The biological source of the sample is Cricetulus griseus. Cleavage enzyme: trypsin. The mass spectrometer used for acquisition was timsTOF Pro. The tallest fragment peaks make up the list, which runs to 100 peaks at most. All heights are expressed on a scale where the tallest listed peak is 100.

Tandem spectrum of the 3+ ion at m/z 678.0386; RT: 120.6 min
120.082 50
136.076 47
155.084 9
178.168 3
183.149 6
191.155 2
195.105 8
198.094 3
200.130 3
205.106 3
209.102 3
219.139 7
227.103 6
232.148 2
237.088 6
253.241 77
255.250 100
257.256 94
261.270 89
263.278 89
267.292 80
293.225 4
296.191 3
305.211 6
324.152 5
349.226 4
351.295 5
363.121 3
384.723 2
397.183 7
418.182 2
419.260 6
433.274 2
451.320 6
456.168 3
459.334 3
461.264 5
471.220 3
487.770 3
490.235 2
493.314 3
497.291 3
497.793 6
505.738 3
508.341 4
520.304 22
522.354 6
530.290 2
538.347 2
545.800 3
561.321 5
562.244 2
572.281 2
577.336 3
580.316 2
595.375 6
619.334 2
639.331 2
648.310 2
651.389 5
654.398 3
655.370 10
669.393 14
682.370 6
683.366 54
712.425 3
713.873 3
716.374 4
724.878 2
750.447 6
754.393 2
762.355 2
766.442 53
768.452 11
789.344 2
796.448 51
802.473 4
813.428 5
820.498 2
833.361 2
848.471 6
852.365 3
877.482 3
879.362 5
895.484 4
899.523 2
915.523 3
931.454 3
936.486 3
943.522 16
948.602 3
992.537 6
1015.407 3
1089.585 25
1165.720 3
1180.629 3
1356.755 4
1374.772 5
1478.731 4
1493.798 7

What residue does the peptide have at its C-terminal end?
Lysine, symbol K.

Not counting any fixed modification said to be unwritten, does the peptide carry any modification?
Yes, the peptide carries a TMTpro tag on the N-terminus and a TMTpro tag on K12.

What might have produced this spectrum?
(tmtpro)-NTYIFPPEPSMK(tmtpro) [99%]

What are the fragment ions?
y1 (451.320), y3 (669.393), y4 (766.442), y5 (895.484), y6 (992.537), y7 (1089.585), b1 (419.260), b2 (520.304), b3 (683.366), b4 (796.448), b5 (943.522), y3-18 (651.389), y5-18 (877.482), y6-18^2+ (487.770), a3 (655.370), a4 (768.452), a5 (915.523), int. PPE (324.152), int. FPPE (471.220), Imm-F (120.082), Imm-Y (136.076), cleaved tag (305.211)

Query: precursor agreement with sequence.
Calculated m/z: 678.0405; error: -2.8 ppm.

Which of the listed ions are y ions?
y1, y3, y4, y5, y6 and y7.

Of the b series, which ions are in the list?
b1, b2, b3, b4 and b5.